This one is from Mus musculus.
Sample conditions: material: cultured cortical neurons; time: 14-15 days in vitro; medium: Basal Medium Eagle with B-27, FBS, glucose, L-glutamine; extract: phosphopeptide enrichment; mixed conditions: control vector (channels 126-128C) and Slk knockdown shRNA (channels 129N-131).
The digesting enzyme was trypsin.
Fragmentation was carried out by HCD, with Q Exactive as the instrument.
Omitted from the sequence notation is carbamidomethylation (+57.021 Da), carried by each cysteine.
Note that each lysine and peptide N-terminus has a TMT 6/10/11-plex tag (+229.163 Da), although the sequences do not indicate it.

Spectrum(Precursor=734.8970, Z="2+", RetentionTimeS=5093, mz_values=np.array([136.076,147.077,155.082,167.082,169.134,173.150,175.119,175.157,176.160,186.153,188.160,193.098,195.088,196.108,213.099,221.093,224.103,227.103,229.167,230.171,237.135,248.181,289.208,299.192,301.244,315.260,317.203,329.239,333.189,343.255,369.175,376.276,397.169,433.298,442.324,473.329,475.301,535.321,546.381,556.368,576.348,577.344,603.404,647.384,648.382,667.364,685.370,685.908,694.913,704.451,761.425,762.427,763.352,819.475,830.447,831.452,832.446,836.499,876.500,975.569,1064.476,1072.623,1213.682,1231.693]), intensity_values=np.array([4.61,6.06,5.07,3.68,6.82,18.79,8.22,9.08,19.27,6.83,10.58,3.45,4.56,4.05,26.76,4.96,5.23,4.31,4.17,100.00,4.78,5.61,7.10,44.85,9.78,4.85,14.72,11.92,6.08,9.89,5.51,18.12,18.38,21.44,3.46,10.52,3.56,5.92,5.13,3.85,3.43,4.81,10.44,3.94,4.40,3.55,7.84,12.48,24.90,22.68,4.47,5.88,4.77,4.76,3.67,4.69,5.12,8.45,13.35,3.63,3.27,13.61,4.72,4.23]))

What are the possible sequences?
S(ph)PVGDTGLGK
Assignment confidence: 0.99

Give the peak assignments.
230.171 (cleaved tag), 704.451 (y_5), 433.298 (y_2), 397.169 (b_1), 376.276 (y_1), 1072.623 (y_9), 876.500 (y_7), 685.908 (prec-H3PO4 2+), 603.404 (y_4), 369.175 (a_1), 546.381 (y_3), 819.475 (y_6), 975.569 (y_8), 667.364 (b_5-H3PO4)

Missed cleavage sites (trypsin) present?
None.